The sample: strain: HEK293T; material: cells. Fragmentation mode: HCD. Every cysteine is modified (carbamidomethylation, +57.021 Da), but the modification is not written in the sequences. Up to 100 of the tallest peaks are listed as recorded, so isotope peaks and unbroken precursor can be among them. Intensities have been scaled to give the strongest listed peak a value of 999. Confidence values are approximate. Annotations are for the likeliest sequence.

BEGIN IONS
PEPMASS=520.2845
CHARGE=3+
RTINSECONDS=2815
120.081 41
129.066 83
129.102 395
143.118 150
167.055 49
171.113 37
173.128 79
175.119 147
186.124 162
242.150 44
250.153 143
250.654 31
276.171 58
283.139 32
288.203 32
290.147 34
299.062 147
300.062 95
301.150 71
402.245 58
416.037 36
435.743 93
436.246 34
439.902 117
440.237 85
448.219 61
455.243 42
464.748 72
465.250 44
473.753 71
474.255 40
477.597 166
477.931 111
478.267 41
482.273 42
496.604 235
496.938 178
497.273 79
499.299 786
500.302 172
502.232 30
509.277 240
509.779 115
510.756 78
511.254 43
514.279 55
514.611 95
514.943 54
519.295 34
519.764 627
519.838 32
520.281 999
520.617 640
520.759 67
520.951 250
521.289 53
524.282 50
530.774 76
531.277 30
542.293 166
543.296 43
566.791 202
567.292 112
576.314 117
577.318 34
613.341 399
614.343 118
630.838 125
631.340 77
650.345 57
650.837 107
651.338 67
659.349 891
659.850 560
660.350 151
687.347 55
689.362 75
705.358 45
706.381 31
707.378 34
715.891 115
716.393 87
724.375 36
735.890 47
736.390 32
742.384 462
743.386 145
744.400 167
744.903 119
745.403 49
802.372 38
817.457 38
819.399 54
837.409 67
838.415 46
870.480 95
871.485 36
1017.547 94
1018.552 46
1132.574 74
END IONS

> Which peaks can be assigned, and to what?
175.119,y1 +R
288.203,y2 +L
402.245,y3 +N
499.299,y4 +P
250.153,y4^2
613.341,y5 +N
742.384,y6 +E
870.480,y7 +K
435.743,y7^2
1017.547,y8 +F
509.277,y8^2
1132.574,y9 +D
566.791,y9^2
630.838,y10^2 +K
659.349,y11^2 +G
439.902,y11^3
715.891,y12^2 +I
477.597,y12^3
744.400,y13^2 +G
496.604,y13^3
129.066,b2 +AG
242.150,b3 +I
542.293,b6 +GKD
689.362,b7 +F
817.457,b8 +K
473.753,b9^2 +E
530.774,b10^2 +N
482.273,y4-NH3
724.375,y6-H2O
650.345,y11-H2O^2
650.837,y11-NH3^2
707.378,y12-NH3^2
735.890,y13-NH3^2
524.282,b6-H2O
464.748,b9-H2O^2
514.279,p-H2O^3
514.611,p-NH3^3
520.281,p^3
143.118,internal GI-CO
171.113,internal GI
186.124,internal GK
276.171,internal FK
301.150,internal GKD
448.219,internal GKDF
519.295,internal KDFK
120.081,immonium F
250.654,y4^2+i
436.246,y7^2+i
440.237,y11^3+i
465.250,b9-H2O^2+i
474.255,b9^2+i
477.931,y12^3+i
478.267,y12^3+2i
496.938,y13^3+i
497.273,y13^3+2i
500.302,y4+i
509.779,y8^2+i
514.943,p-NH3^3+i
520.617,p^3+i
520.951,p^3+2i
521.289,p^3+3i
531.277,b10^2+i
543.296,b6+i
567.292,y9^2+i
614.343,y5+i
631.340,y10^2+i
651.338,y11-NH3^2+i
659.850,y11^2+i
660.350,y11^2+2i
716.393,y12^2+i
736.390,y13-NH3^2+i
743.386,y6+i
744.903,y13^2+i
745.403,y13^2+2i
871.485,y7+i
1018.552,y8+i

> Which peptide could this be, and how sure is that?
- AGIGKDFKENPNLR [confident]